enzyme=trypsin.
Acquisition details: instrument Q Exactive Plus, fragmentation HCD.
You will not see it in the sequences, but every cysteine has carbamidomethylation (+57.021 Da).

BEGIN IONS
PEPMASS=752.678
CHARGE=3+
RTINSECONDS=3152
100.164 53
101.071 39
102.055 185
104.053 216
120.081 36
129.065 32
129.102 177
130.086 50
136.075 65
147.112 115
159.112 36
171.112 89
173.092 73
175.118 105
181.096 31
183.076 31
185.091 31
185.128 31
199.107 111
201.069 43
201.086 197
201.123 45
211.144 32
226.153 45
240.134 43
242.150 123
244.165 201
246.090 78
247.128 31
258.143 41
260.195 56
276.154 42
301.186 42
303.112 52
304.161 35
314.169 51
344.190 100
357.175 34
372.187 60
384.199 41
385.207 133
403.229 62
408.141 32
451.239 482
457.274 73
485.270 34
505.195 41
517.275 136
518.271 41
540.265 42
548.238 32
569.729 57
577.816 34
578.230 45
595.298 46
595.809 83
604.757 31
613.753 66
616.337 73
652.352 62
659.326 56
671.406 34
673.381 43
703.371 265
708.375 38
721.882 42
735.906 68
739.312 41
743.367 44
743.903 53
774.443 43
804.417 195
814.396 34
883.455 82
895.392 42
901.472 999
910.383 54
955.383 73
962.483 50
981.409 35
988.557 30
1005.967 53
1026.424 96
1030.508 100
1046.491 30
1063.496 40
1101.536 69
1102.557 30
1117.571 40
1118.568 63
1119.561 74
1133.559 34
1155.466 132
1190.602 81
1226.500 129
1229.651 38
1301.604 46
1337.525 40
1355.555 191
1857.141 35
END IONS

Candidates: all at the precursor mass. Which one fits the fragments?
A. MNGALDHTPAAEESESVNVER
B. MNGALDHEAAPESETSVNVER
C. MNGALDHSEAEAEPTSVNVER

C, namely MNGALDHSEAEAEPTSVNVER. b and y ions matched in the spectrum: 10 for A, 12 for B and 22 for C.

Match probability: 99%
Fragment matches:
101.071	int GA-CO
102.055	imm. E
104.053	imm. M
129.065	int GA
171.112	int PT-CO
173.092	int EA-CO
175.118	y1+
181.096	int PT-H2O
183.076	int EA-H2O
185.128	int AL
199.107	int PT
201.086	int EA
242.150	int GAL
246.090	b2+
303.112	b3+
304.161	y2+
357.175	int GALD
385.207	int PTSV
403.229	y3+
451.239	y8++
517.275	y4+
569.729	b11-NH3++
578.230	b11++
604.757	b12-H2O++
613.753	b12++
616.337	y5+
703.371	y6+
739.312	b7+
804.417	y7+
883.455	y8-H2O+
901.472	y8+
955.383	b9+
1005.967	y19++
1026.424	b10+
1030.508	y9+
1101.536	y10+
1155.466	b11+
1226.500	b12+
1337.525	b13-H2O+
1355.555	b13+